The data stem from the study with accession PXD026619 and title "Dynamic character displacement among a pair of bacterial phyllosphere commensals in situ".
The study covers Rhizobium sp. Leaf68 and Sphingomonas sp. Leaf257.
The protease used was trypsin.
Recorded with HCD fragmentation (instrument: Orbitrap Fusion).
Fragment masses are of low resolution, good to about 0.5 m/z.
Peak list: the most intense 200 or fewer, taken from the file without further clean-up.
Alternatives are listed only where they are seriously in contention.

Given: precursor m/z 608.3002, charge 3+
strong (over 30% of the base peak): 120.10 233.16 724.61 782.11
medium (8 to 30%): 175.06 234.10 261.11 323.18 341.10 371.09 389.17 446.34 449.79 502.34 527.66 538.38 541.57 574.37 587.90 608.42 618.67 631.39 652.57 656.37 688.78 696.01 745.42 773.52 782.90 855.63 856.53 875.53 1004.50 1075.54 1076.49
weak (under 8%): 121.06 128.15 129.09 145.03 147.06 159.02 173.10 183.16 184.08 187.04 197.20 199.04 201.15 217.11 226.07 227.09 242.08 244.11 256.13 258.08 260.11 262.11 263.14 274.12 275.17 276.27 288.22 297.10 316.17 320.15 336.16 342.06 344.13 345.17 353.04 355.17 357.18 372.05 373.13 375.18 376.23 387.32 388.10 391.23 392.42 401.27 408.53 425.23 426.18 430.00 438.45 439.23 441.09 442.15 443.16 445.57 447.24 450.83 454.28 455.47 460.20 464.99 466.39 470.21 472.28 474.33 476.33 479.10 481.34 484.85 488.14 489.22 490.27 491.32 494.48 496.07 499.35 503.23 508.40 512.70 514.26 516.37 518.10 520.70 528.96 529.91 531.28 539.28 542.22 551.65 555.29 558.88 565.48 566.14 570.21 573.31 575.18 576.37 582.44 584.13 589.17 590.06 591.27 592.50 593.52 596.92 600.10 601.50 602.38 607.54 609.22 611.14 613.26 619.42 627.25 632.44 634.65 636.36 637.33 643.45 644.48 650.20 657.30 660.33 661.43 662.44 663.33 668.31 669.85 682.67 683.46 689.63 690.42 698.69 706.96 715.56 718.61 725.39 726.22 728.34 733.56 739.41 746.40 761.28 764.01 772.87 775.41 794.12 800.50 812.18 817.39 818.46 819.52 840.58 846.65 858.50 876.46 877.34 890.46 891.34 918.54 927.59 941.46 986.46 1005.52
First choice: LFDGSEVAEGEDKALSR
Reliability: 99%
Molecular formula: C77H123N21O30 | Precursor error: +2.4 ppm | Matched intensity: 36% | Observed mass: 1821.879 Da
Matched peaks: 120.10 is immonium F | 175.06 is y1 | 233.16 is a2 | 261.11 is b2 | 376.23 is b3 | 446.34 is y4 | 447.24 is y4 13C | 538.38 is y10 2+ | 574.37 is y5 | 575.18 is y5 13C | 587.90 is y11 2+ | 652.57 is y12 2+ | 696.01 is y13 2+ | 724.61 is y14 2+ | 782.11 is y15 2+ | 818.46 is y7 | 855.63 is y16 2+ | 875.53 is y8 | 876.46 is y8 13C | 1004.50 is y9 | 1075.54 is y10 | 1076.49 is y10 13C